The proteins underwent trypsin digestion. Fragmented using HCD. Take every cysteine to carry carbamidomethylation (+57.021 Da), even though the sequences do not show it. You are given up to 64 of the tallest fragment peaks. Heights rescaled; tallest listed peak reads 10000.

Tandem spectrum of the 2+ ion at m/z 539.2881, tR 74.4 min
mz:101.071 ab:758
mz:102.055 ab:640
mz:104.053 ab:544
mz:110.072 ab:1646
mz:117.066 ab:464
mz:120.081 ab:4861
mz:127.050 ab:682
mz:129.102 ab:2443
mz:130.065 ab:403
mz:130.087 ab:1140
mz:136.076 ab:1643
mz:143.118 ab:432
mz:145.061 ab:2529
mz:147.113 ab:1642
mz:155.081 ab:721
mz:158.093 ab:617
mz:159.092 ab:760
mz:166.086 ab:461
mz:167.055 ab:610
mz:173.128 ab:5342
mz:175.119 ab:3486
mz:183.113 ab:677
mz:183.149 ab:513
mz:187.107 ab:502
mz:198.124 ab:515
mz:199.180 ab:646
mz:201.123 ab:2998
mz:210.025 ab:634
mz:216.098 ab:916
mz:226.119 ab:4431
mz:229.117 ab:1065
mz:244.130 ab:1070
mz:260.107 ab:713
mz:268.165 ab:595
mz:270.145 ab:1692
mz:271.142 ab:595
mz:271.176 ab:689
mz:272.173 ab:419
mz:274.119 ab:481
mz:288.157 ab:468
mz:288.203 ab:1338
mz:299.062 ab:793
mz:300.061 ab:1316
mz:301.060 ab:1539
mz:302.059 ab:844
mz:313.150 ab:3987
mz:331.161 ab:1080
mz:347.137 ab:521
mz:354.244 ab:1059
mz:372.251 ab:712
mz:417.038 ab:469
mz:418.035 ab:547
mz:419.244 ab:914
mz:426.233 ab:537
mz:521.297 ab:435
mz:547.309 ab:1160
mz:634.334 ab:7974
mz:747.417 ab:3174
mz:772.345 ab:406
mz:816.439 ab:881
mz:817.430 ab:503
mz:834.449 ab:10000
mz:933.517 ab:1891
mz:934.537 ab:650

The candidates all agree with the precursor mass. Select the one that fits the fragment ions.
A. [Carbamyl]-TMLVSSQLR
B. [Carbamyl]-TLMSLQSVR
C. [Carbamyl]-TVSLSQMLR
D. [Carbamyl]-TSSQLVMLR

Choice C ([Carbamyl]-TVSLSQMLR).

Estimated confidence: very high, 99%
Marked peaks: 101.071 immonium Q, 104.053 immonium M, 117.066 a1, 145.061 b1, 158.093 y1-NH3, 173.128 int(SL-CO), 175.119 y1, 183.113 int(SL-H2O), 187.107 int(VS), 201.123 int(SL), 216.098 int(SQ), 226.119 b2-H2O, 244.130 b2, 260.107 int(QM), 270.145 int(SLS-H2O), 271.176 y2-NH3, 288.157 int(SLS), 288.203 y2, 313.150 b3-H2O, 331.161 b3, 347.137 int(SQM), 419.244 y3, 426.233 b4-H2O, 634.334 y5, 747.417 y6, 816.439 y7-H2O, 817.430 y7-NH3, 834.449 y7, 933.517 y8